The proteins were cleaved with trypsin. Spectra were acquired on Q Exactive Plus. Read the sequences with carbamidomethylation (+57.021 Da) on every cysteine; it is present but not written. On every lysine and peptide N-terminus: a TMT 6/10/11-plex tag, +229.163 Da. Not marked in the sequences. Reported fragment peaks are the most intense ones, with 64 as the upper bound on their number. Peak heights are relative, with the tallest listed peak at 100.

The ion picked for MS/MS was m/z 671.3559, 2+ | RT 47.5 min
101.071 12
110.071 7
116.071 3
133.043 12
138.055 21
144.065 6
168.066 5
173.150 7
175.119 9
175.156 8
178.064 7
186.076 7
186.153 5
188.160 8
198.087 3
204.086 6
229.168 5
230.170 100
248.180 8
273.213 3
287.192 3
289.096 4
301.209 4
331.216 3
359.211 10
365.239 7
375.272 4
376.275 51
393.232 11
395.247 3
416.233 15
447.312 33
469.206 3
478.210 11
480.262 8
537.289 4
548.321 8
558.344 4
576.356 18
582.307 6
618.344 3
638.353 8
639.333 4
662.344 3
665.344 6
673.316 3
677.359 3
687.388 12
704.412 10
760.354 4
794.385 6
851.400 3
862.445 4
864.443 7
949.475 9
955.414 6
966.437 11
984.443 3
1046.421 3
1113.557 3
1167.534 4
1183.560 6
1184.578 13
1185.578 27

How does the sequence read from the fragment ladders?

Neutral mass 1340.697 Da (precursor m/z 671.3559, 2+).

y series read C-terminus first; origin at water plus a proton (19.018):
y1 376.275: +357.257 = K(+229.16)
y3 548.321: +172.046 = a gap, perhaps D + G
y4 677.359: +129.038 = E
y6 862.445: +185.086 = a gap, perhaps A + N, or G + Q
y7 949.475: +87.030 = S
Step from the final y ion to the whole peptide (MH+): 392.23 = Y with the terminal +229.16

b series, N-terminal residue first, counted from a proton (1.007):
b1 393.232: +392.225 = Y with the terminal +229.16
b2 480.262: +87.030 = S
b3 537.289: +57.027 = G
b4 665.344: +128.055 = Q
b5 794.385: +129.041 = E
b6 851.400: +57.015 = G
b7 966.437: +115.037 = D
Remaining mass between the last b ion and MH+ - H2O: 357.26 = K(+229.16)

The matched peptide reads YSGQEGDK and has a calculated mass of 1340.698 Da.

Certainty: 0.99
Marked peaks: 101.071: immonium Q | 230.170: cleaved tag | 365.239: a1 | 376.275: y1 | 393.232: b1 | 480.262: b2 | 537.289: b3 | 548.321: y3 | 662.344: parent-H2O++ | 665.344: b4 | 677.359: y4 | 794.385: b5 | 851.400: b6 | 862.445: y6 | 949.475: y7 | 966.437: b7